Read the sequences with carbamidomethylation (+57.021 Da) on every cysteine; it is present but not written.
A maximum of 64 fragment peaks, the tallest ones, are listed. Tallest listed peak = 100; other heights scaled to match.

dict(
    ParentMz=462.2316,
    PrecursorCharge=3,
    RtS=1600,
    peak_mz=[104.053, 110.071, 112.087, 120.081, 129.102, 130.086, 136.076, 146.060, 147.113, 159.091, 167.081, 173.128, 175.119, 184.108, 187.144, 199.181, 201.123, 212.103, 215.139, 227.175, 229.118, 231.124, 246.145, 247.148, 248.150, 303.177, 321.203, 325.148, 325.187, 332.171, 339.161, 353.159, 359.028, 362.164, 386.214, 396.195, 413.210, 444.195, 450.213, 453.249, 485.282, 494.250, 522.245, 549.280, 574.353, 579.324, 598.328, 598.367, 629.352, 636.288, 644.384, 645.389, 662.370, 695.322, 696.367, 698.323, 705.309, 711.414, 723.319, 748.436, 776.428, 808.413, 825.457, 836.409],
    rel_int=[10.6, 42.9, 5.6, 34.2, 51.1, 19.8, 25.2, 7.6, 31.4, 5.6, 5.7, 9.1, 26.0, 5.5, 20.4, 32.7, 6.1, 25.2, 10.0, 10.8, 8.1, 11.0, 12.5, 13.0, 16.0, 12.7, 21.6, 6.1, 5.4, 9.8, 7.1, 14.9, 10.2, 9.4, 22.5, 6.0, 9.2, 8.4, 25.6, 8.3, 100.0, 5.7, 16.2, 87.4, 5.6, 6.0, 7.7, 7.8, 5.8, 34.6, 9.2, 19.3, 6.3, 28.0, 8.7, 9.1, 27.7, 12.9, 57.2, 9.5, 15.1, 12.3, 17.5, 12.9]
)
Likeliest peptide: RFW(+31.99)NSIVM(+15.99)QR
Posterior probability: 0.85
Molecular formula: C60H93N19O17S; Calculated monoisotopic mass: 1383.6718 Da; Precursor error: +0.9 ppm; Explained intensity: 49%; Bonds covered: 7 of 9; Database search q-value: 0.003; Observed mass: 1383.673 Da; Residues the ladder does not order: R1-W3
Interpreted peaks:
y1 +R	175.119
y2 +Q	303.177
y3 +M(+15.99)	450.213
y4 +V	549.280
y5 +I	662.370
b3 +RFW(+31.99)	522.245
b4 +N	636.288
b5 +S	723.319
b5++	362.164
b6 +I	836.409
y3-CH4SO	386.214
y4-CH4SO	485.282
y5-CH4SO	598.367
b5-H2O	705.309
b5-H2O++	353.159
a3	494.250
a5	695.322
a6	808.413
M immonium	104.053
R-NH3 immonium	112.087
F immonium	120.081
W immonium	159.091

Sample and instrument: Origin (species): Homo sapiens. Digestion was done with trypsin. Data were collected with HCD fragmentation on Q Exactive.